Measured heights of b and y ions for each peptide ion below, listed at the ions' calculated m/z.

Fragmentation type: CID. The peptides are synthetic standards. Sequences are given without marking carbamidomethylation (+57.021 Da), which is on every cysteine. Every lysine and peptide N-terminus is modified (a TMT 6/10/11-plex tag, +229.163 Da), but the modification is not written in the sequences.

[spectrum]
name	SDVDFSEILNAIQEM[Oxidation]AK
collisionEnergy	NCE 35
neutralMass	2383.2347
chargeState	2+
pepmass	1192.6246
mass,Rel. Int.,label
376.276,18.2,y1+
432.229,27.3,b2+
447.313,18.2,y2+
531.298,18.2,b3+
594.348,9.1,y3+
646.325,100.0,b4+
723.391,9.1,y4+
793.393,18.2,b5+
851.449,18.2,y5+
880.425,18.2,b6+
964.534,18.2,y6+
1009.468,54.5,b7+
1035.571,18.2,y7+
1122.552,54.5,b8+
1149.614,45.5,y8+
1235.636,45.5,b9+
1262.698,18.2,y9+
1349.679,27.3,b10+
1375.782,9.1,y10+
1420.716,27.3,b11+
1533.800,27.3,b12+
1738.925,27.3,y13+
1790.901,9.1,b14+
1853.952,9.1,y14+

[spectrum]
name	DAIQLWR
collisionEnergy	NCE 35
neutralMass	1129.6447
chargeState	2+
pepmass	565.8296
mass,Rel. Int.,label
175.119,14.0,y1+
345.197,35.0,b1+
361.198,8.0,y2+
416.234,17.0,b2+
474.282,6.0,y3+
529.318,27.0,b3+
602.341,11.0,y4+
657.377,67.0,b4+
715.425,12.0,y5+
770.461,100.0,b5+
786.462,49.0,y6+
956.540,25.0,b6+

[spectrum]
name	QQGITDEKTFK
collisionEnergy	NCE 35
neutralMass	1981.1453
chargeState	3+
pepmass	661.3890
mass,Rel. Int.,label
358.229,6.0,b1+
376.276,8.0,y1+
486.287,4.0,b2+
491.328,17.0,y4++
523.344,6.0,y2+
543.309,6.0,b3+
555.850,100.0,y5++
613.363,5.0,y6++
624.392,6.0,y3+
679.888,6.0,b8++
720.429,3.0,y8++
730.411,5.0,b9++
748.940,15.0,y9++
757.441,2.0,b5+
803.946,15.0,b10++
812.969,13.0,y10++
872.468,40.0,b6+
981.650,1.0,y4+
1001.510,5.0,b7+
1110.692,1.0,y5+

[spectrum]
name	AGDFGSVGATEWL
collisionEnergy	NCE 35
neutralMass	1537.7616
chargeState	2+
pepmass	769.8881
mass,Rel. Int.,label
301.207,16.2,b1+
318.181,25.7,y2+
447.224,4.1,y3+
473.256,8.1,b3+
548.271,14.9,y4+
619.309,4.1,y5+
620.324,12.2,b4+
676.330,31.1,y6+
677.346,16.2,b5+
775.398,1.4,y7+
862.430,5.4,y8+
863.446,54.0,b7+
919.452,6.8,y9+
920.468,8.1,b8+
991.505,37.8,b9+
1066.520,2.7,y10+
1092.552,18.9,b10+
1221.595,100.0,b11+
1238.569,5.4,y12+

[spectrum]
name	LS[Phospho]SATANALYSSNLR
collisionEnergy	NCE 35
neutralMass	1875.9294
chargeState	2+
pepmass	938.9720
mass,Rel. Int.,label
288.203,3.0,y2+
343.254,30.0,b1+
402.246,7.0,y3+
426.732,3.0,y7++
489.278,23.0,y4+
510.253,14.0,b2+
576.310,38.0,y5+
597.285,6.0,b3+
605.315,3.0,y11++
640.833,3.0,y12++
668.322,22.0,b4+
684.349,5.0,y13++
739.373,51.0,y6+
767.849,6.0,y14++
769.369,7.0,b5+
840.407,25.0,b6+
852.457,48.0,y7+
923.495,39.0,y8+
954.450,12.0,b7+
1025.487,19.0,b8+
1037.537,50.0,y9+
1108.575,54.0,y10+
1138.571,28.0,b9+
1209.622,68.0,y11+
1280.659,36.0,y12+
1301.634,26.0,b10+
1367.691,100.0,y13+
1388.666,6.0,b11+
1475.698,2.0,b12+
1534.690,10.0,y14+
1589.741,4.0,b13+
1702.825,12.0,b14+